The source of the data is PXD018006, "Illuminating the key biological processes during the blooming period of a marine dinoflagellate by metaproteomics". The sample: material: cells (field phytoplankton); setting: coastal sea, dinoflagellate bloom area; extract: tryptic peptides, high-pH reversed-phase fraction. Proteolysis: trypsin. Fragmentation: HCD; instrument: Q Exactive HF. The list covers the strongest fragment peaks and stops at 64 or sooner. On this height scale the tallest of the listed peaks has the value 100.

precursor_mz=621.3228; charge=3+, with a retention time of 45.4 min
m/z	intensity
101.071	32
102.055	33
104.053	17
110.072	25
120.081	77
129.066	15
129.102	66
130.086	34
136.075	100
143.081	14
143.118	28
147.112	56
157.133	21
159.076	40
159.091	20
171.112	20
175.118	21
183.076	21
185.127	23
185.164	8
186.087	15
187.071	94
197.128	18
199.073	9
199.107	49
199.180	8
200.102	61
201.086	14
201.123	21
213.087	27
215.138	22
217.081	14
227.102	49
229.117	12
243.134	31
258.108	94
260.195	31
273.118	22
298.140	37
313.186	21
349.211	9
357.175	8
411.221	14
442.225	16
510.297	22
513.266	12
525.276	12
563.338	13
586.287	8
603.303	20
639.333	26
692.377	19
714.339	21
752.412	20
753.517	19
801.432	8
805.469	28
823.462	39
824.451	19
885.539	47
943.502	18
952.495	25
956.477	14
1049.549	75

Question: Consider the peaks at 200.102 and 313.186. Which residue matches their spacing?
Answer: Gap: 113.084 | Match: leucine or isoleucine (L/I) | Residue mass: 113.084

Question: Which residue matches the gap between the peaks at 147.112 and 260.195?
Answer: The gap equals 113.083 and corresponds to leucine or isoleucine (L/I), which has a residue mass of 113.084.

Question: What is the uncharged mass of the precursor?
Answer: 1860.947 Da, calculated as (m/z − 1.00728) × 3.

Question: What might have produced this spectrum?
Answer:
1. AQLESGQVPEAIESYLK - 99%

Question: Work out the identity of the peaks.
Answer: 101.071 immonium Q; 102.055 immonium E; 129.102 y1-H2O; 130.086 y1-NH3; 136.075 immonium Y; 147.112 y1; 183.076 b2-NH3; 200.102 b2; 260.195 y2; 273.118 internal SGQ; 298.140 internal PEA; 313.186 b3; 411.221 internal PEAI; 442.225 b4; 510.297 y4; 525.276 y9 2+; 586.287 b6; 639.333 y5; 714.339 b7; 752.412 y6; 823.462 y7; 952.495 y8; 1049.549 y9

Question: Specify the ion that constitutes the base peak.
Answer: The ion immonium Y gives the peak at m/z 136.075; it corresponds to the immonium ion of tyrosine.

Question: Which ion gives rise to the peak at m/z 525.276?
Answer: That's y9 2+ at m/z 525.276, in other words the last 9 residues (PEAIESYLK), charge 2+.